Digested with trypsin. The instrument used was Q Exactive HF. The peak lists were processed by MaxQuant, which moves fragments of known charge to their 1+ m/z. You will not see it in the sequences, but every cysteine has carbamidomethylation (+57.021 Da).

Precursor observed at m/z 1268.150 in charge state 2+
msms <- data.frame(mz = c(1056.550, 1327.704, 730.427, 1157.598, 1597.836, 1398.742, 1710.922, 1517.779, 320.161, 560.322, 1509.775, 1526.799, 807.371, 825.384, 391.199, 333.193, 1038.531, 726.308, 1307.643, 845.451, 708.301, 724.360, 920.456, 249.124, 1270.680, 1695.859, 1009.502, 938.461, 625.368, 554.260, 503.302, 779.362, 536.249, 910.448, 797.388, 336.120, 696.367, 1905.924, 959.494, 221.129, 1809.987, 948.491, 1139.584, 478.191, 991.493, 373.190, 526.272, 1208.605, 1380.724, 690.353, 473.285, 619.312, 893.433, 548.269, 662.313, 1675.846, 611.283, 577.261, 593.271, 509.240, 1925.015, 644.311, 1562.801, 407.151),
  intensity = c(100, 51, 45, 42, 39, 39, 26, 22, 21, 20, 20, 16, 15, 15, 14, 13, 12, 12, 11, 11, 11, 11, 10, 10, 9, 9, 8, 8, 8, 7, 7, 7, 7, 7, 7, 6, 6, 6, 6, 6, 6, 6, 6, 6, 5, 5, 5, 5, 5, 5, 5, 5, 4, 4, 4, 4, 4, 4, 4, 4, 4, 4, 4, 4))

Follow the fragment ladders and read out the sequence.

For the precursor at m/z 1268.150 in charge state 2+, the neutral mass is 2534.285 Da.

y ions, from the C-terminus, starting at water plus a proton (19.018):
y2 333.193: +314.175 = a gap that could be K + W
y4 503.302: +170.109 = a gap that could be A + V, or G + L/I
y5 560.322: +57.020 = G
y7 730.427: +170.105 = a gap that could be A + V, or G + L/I
y8 845.451: +115.024 = D
y9 959.494: +114.043 = N
y10 1056.550: +97.056 = P
y11 1157.598: +101.048 = T
y12 1270.680: +113.082 = L/I
y13 1327.704: +57.024 = G
y14 1398.742: +71.038 = A
y15 1526.799: +128.057 = Q
y16 1597.836: +71.037 = A
y17 1710.922: +113.086 = L/I
y18 1809.987: +99.065 = V
y19 1925.015: +115.028 = D
From the last y ion to the whole peptide (MH+): 610.28 = an open gap

The b ladder begins at 1.007 (a proton) and is read from the N-terminus:
b2 249.124: +248.117 = a gap that could be F + T
b3 320.161: +71.037 = A
b4 391.199: +71.038 = A
b5 554.260: +163.061 = Y
b6 611.283: +57.023 = G
b7 726.308: +115.025 = D
b8 825.384: +99.076 = V
b9 938.461: +113.077 = L/I
b10 1009.502: +71.041 = A
b12 1208.605: +199.103 = a gap that could be A + Q

Reading, N- to C-terminus: (248.117 Da)AAYGDVLAQAGLTPND(170.105 Da)G(170.109 Da)(314.175 Da) (unresolved stretches are given as masses). I and L are not distinguished.

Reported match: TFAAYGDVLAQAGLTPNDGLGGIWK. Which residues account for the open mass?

TF weighs 248.116, for the gap of 248.117.
GL weighs 170.106, for the gap of 170.105.
GI weighs 170.106, for the gap of 170.109.
WK weighs 314.174, for the gap of 314.175.
Whole peptide: calculated 2534.281 Da, measured 2534.285.

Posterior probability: 0.99
Fragment annotation: 221.129 (a2) | 249.124 (b2) | 320.161 (b3) | 333.193 (y2) | 336.120 (int YGD) | 373.190 (b4-H2O) | 391.199 (b4) | 503.302 (y4) | 536.249 (b5-H2O) | 554.260 (b5) | 560.322 (y5) | 593.271 (b6-H2O) | 611.283 (b6) | 708.301 (b7-H2O) | 726.308 (b7) | 730.427 (y7) | 797.388 (a8) | 807.371 (b8-H2O) | 825.384 (b8) | 845.451 (y8) | 920.456 (b9-H2O) | 938.461 (b9) | 959.494 (y9) | 991.493 (b10-H2O) | 1009.502 (b10) | 1038.531 (y10-H2O) | 1056.550 (y10) | 1139.584 (y11-H2O) | 1157.598 (y11) | 1208.605 (b12) | 1270.680 (y12) | 1327.704 (y13) | 1380.724 (y14-H2O) | 1398.742 (y14) | 1509.775 (y15-NH3) | 1526.799 (y15) | 1597.836 (y16) | 1710.922 (y17) | 1809.987 (y18) | 1925.015 (y19)